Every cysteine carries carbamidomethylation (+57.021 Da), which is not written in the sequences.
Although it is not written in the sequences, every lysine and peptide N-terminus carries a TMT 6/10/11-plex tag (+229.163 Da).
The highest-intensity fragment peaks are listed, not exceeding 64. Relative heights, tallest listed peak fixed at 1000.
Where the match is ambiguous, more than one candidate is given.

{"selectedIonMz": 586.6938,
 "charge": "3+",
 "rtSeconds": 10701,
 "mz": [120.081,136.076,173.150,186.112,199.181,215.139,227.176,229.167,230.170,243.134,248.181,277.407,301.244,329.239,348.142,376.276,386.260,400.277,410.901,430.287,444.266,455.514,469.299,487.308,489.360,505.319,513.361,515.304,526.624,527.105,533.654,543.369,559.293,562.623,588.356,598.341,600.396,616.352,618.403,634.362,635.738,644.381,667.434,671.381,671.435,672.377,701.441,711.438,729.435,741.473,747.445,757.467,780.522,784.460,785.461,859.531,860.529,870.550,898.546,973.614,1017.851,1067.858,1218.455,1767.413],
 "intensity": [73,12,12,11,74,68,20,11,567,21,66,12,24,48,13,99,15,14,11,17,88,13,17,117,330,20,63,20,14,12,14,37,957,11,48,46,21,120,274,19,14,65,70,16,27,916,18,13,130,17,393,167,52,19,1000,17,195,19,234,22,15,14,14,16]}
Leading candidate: VDDLLIIEEKI (99%)
Calculated mass: 1757.0592 Da
Precursor mass error: +0.2 ppm
Protein match: Cytoplasmic dynein 1 heavy chain 1 (DYNC1H1, Q14204)
Species: Homo sapiens
Termini: one end was not made by the enzyme
Order not shown by the fragments: K10-I11
Identified fragments: LL-CO internal (199.181) | IE-CO internal (215.139) | LL internal (227.176) | whole tag (230.170) | IE internal (243.134) | a1 (301.244) | b1 (329.239) | b2 (444.266) | LIIE internal (469.299) | y6 2+ (487.308) | y2 (489.360) | b3 (559.293) | EEK-H2O internal (598.341) | y8 2+ (600.396) | EEK internal (616.352) | y3 (618.403) | a4 (644.381) | b4 (672.377) | y4-H2O (729.435) | y4 (747.445) | a5 (757.467) | b5 (785.461) | y5 (860.529) | a6 (870.550) | b6 (898.546) | y6 (973.614)

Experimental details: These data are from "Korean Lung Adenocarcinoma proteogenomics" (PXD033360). The specimen is from Homo sapiens. Sample conditions: material: lung tissue; clinical group: never-smoker lung adenocarcinoma without EGFR or ALK alteration; extract: tryptic peptides, high-pH reversed-phase fraction, global proteome; fraction: 12. Enzyme: trypsin. The measurements used Q Exactive as the mass spectrometer and HCD for fragmentation.